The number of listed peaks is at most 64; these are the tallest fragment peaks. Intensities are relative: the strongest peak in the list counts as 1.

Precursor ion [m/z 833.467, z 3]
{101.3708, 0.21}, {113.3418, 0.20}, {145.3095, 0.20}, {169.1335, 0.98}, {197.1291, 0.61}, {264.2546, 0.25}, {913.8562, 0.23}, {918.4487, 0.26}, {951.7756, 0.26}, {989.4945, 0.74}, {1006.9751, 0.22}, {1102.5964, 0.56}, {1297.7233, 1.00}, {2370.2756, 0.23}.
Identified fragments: 1297.7233 [y12], 989.4945 [b9], 1102.5964 [b10 +L]
Potential peptides: {"RFSIEGLDALVPVLDDIIAQSVK": "uncertain, 60%", "anything else": "uncertain, 40%"}
Observed mass: 2497.379 Da

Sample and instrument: Derived from Bacillus subtilis subsp. subtilis str. 168. Digestion enzyme: trypsin. Analysis was carried out on Q Exactive.